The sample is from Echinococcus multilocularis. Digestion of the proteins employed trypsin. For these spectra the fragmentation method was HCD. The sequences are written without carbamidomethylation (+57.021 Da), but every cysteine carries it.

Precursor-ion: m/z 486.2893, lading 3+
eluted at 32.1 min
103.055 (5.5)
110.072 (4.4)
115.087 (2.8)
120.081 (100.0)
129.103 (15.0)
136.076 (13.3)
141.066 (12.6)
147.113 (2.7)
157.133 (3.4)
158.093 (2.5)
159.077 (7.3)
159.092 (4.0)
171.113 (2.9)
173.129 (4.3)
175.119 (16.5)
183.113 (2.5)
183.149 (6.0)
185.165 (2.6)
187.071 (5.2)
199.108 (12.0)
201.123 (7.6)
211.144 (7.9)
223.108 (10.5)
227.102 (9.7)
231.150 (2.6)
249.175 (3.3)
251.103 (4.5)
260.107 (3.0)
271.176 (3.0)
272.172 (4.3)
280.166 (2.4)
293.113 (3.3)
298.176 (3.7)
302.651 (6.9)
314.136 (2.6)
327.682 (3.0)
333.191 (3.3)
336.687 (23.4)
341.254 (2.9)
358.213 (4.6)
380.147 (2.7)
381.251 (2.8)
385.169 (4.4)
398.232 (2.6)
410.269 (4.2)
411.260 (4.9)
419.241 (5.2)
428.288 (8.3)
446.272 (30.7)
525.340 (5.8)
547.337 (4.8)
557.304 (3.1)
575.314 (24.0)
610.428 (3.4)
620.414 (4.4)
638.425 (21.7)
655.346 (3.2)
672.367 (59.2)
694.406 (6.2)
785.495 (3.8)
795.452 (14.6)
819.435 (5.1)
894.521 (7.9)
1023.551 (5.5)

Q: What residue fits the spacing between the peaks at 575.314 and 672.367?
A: The interval measures 97.053 and matches proline (P), residue mass 97.053.

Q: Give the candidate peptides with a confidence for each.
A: KVISPLFPESAIR [99%]

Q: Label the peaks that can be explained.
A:
- 175.119: y1
- 446.272: y4
- 575.314: y5
- 672.367: y6
- 336.687: y6^2
- 819.435: y7
- 341.254: b3
- 428.288: b4
- 525.340: b5
- 638.425: b6
- 785.495: b7
- 158.093: y1-NH3
- 271.176: y2-NH3
- 557.304: y5-H2O
- 655.346: y6-NH3
- 327.682: y6-H2O^2
- 211.144: b2-NH3
- 411.260: b4-NH3
- 620.414: b6-H2O
- 610.428: a6
- 141.066: internal-SA-H2O
- 159.077: internal-SA
- 173.129: internal-IS-CO
- 183.113: internal-IS-H2O
- 199.108: internal-PE-CO
- 201.123: internal-IS
- 227.102: internal-PE
- 280.166: internal-ISP-H2O
- 298.176: internal-ISP
- 314.136: internal-PES
- 358.213: internal-PLF
- 385.169: internal-PESA
- 120.081: Imm-F

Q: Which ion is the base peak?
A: Peak at m/z 120.081, assigned Imm-F: the immonium ion of phenylalanine.

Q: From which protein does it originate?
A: Epidermal growth factor receptor kinase (EmuJ_000099700, A0A087VYN4), residues 372 to 384.